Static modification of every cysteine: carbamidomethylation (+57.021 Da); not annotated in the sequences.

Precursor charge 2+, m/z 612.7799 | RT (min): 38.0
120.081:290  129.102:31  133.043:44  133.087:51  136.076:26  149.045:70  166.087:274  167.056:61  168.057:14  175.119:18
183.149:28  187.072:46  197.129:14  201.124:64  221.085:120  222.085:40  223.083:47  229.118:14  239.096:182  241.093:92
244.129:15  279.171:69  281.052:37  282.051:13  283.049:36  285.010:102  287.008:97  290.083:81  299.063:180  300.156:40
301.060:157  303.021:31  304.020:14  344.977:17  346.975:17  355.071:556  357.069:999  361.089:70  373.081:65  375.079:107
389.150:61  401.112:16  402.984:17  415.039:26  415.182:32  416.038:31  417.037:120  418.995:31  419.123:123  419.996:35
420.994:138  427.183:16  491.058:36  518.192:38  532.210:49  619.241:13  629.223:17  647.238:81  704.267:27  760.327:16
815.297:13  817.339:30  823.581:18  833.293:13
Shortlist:
1. DLCEEIGEIF (prob. 95%)
Molecular formula: C53H81N11O20S
Monoisotopic mass: 1223.5380 Da
Share of listed intensity explained: 19%
Peptide ends: one end was not made by the enzyme
Residues whose order the peaks leave open: D1-L2
Peak labels:
ion	m/z
y1	166.087
y2	279.171
b2	229.118
b3	389.150
b4	518.192
b5	647.238
b6	760.327
b7	817.339
b5-H2O	629.223
a2	201.124
a5	619.241
Imm-F	120.081
Imm-C(cam)	133.043

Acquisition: The sample was prepared from Arabidopsis thaliana. Experimental condition: strain: Col-0; extract: anti-FLAG immunoprecipitation of pupylated proteins. Protein digestion was performed with trypsin. Precursors were fragmented using HCD; instrument: Orbitrap Fusion Lumos.